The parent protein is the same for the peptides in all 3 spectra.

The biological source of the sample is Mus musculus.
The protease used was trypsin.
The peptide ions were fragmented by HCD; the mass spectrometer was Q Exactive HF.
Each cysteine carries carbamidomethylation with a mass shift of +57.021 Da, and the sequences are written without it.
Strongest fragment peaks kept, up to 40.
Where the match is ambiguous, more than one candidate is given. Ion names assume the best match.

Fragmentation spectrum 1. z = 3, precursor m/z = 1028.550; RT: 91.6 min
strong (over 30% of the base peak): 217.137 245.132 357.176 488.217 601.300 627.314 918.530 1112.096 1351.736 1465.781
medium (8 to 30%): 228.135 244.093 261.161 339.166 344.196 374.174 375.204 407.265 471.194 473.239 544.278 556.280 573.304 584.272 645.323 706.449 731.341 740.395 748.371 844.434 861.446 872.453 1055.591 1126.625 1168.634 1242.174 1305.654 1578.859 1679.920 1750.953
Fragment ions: {"y3 +FLK": 407.265, "y6 +LSV": 706.449, "y8 +PD": 918.530, "y9 +H": 1055.591, "y10 +A": 1126.625, "y12 +PQ": 1351.736, "y13 +N": 1465.781, "y14 +I": 1578.859, "y15 +T": 1679.920, "y16 +A": 1750.953, "y20^2": 1112.096, "y21^2 +L": 1168.634, "y22^2 +F": 1242.174, "b2 +ML": 245.132, "b3 +E": 374.174, "b4 +N": 488.217, "b5 +I": 601.300, "b6 +F": 748.371, "b7 +L": 861.446, "b4-17": 471.194, "b5-17": 584.272, "b6-17": 731.341, "b7-17": 844.434, "a2": 217.137, "a5": 573.304, "int(NI)": 228.135, "int(EN)": 244.093, "int(IF)": 261.161, "int(LEN-18)": 339.166, "int(PVF)": 344.196, "int(LEN)": 357.176, "int(NIF)": 375.204, "int(PVFE)": 473.239, "int(PVFEA)": 544.278, "int(PVFEAT)": 645.323}
Proposed sequence: MLENIFLPVFEATINPQAHPDLSVFLK [high, 99%]

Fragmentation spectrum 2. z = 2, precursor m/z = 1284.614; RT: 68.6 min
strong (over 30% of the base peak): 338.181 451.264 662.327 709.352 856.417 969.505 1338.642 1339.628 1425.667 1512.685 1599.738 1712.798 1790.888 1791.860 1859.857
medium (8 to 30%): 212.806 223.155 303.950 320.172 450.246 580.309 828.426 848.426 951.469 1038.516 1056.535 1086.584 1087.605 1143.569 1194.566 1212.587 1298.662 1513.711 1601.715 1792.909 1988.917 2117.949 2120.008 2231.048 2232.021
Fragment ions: {"y3 +FQR": 450.246, "y5 +PD": 662.327, "y7 +SV": 848.426, "y11": 1338.642, "y12 +S": 1425.667, "y13 +S": 1512.685, "y14 +S": 1599.738, "y15 +I": 1712.798, "y16 +F": 1859.857, "y17 +E": 1988.917, "y18 +E": 2117.949, "y19 +I": 2231.048, "b3 +LSH": 338.181, "b4 +I": 451.264, "b5 +E": 580.309, "b6 +E": 709.352, "b7 +F": 856.417, "b8 +I": 969.505, "b9 +S": 1056.535, "b10 +S": 1143.569, "b3-18": 320.172, "b9-18": 1038.516, "b11-18": 1212.587, "a7": 828.426}
Proposed sequence: LSHIEEFISSSPTYESVPDFQR [high, 99%]

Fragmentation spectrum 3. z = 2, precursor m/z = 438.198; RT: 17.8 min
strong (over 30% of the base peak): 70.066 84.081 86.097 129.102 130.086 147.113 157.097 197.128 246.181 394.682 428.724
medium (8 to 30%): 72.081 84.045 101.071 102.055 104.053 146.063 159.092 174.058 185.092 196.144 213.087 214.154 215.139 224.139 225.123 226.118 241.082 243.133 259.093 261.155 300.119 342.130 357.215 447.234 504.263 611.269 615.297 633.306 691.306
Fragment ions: {"y1 +K": 147.113, "y2 +N": 261.155, "y3 +W": 447.234, "y5 +DE": 691.306, "y6^2 +P": 394.682, "b2 +SP": 185.092, "b3 +D": 300.119, "y1-18": 129.102, "y1-17": 130.086, "a2": 157.097, "int(PDE)": 342.130, "immonium P": 70.066, "immonium E-18": 84.045, "immonium K-17": 84.081, "immonium E": 102.055, "immonium W": 159.092}
Proposed sequence: SPDEWNK [high, 99%]

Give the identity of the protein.
AMP deaminase 1 (Ampd1, Q3V1D3).

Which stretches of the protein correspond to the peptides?
LSHIEEFISSSPTYESVPDFQR (94-115), SPDEWNK (430-436), MLENIFLPVFEATINPQAHPDLSVFLK (476-502).

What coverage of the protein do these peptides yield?
8% (56 of 745 residues).